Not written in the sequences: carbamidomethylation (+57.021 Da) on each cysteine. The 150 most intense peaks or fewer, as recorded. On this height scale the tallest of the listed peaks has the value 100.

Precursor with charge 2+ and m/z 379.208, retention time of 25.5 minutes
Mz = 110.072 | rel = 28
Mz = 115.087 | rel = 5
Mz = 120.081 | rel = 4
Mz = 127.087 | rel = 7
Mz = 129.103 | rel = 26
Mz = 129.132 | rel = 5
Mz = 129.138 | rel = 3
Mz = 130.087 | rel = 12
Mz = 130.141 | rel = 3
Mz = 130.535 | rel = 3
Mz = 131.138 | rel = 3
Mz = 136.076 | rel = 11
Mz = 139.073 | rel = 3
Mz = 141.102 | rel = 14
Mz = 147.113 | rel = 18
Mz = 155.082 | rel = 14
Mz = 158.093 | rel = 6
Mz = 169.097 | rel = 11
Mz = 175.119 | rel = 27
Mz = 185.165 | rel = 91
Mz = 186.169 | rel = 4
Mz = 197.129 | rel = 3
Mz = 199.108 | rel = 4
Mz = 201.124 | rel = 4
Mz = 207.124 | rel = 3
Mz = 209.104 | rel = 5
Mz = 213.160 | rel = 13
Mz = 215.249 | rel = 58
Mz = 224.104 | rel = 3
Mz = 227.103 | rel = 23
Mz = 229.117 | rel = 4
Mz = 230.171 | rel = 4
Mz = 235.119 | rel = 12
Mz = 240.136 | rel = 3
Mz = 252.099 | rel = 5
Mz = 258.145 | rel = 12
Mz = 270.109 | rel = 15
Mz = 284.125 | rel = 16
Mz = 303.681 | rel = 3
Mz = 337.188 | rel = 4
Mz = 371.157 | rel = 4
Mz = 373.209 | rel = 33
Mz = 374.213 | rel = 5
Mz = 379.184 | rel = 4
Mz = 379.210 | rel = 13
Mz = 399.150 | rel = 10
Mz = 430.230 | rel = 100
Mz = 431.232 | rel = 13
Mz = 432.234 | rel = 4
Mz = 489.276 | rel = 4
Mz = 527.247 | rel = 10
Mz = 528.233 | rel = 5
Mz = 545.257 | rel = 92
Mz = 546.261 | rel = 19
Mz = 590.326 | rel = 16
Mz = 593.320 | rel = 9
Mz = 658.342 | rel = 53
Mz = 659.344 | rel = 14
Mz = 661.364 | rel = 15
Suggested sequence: VLDGPEK
Assignment confidence: high, 98%
Competing matches: none
PTMs: none
Molecular formula: C33H56N8O12
Theoretical neutral mass: 756.4018 Da
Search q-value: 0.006
From protein: Nuclear pore membrane glycoprotein 210 (NUP210, Q8TEM1)
Residues: 1322-1328
Residues whose order the peaks leave open: P5-E6
Assigned peaks:
y1 +K	147.113
y3 +PE	373.209
y4 +G	430.230
y5 +D	545.257
y6 +L	658.342
b2 +VL	213.160
y1-H2O	129.103
y1-NH3	130.087
y2-H2O	258.145
y5-H2O	527.247
y5-NH3	528.233
a2	185.165
precursor²⁺	379.210
int(GP-CO)	127.087
int(GP)	155.082
int(PE-CO)	199.108
int(LD-CO)	201.124
int(PE)	227.103
int(LD)	229.117
int(DGP)	270.109
int(GPE)	284.125
int(DGPE)	399.150
a2 isotope	186.169
y3 isotope	374.213
y4 isotope	431.232
y4 2nd isotope	432.234
y5 isotope	546.261
y6 isotope	659.344

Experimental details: Recorded for this sample: material: SDS-PAGE gel band of immunoprecipitate; treatment: immunoprecipitation with monoclonal antibody; extract: antibody pull-down, in-gel digest. Proteolysis was carried out with trypsin. Fragmentation technique: HCD.